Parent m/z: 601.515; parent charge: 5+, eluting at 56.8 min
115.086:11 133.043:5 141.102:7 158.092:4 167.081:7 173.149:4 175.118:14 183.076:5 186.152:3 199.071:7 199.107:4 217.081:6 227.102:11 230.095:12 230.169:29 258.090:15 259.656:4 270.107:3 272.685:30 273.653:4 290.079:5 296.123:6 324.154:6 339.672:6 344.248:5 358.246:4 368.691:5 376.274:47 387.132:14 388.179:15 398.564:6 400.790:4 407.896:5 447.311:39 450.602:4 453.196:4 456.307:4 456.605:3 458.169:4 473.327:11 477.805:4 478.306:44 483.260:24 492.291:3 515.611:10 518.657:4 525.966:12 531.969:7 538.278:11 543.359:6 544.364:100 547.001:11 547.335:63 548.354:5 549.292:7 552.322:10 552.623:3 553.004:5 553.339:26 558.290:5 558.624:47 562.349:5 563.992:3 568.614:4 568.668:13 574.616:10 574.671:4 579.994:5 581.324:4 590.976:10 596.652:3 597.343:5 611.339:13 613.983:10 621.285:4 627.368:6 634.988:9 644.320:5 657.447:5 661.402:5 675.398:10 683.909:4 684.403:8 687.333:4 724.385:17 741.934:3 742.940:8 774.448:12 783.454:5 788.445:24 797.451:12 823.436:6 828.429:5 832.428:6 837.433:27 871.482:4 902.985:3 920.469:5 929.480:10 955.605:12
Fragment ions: y1 376.27, y2 447.31, y3 544.36, y3++ 272.69, y4 657.45, b6++ 611.34, b6+++ 407.90, b8++ 724.39, b8+++ 483.26, b9+++ 515.61, b10++ 837.43, b10+++ 558.62, b11+++ 590.98, b12+++ 644.32, b13+++ 687.33, b4-H3PO4 955.61, b4-H3PO4++ 478.31, b6-H3PO4++ 562.35, b8-H3PO4++ 675.40, b10-H3PO4++ 788.45, b10-H2O++ 828.43, internal SE-H2O 199.07, internal PE-CO 199.11, internal SE 217.08, internal PE 227.10, internal PC(+57.02)-CO 230.10, internal PC(+57.02) 258.09, internal C(+57.02)E 290.08, internal PEP 324.15, internal EPC(+57.02) 387.13, internal PEPE 453.20, internal PC(+57.02)EA 458.17, internal PAPEPE 621.29, C(cam) immonium 133.04, whole tag 230.17
Best hit: (+229.16)-EK(+229.16)RT(+79.97)PAPEPEPC(+57.02)EASELPAK(+229.16) (99%)
PTMs: a TMT 6/10/11-plex tag on the N-terminus, a TMT 6/10/11-plex tag on K2, phosphorylation on T4, carbamidomethylation on C12 and a TMT 6/10/11-plex tag on K20 | Calculated mass: 3002.5393 Da | Intensity explained: 55% | Backbone bonds with an ion: 11 of 19 | Source protein: Cip1-interacting zinc finger protein (CIZ1, Q9ULV3) | Taxon: Homo sapiens | Order taken from the database: E1-A6, P7-E8, A14-E16

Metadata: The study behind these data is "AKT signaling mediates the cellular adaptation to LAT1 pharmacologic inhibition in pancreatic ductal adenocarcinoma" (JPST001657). The sample derives from Homo sapiens. The digest was prepared with trypsin. Acquisition was done on Q Exactive.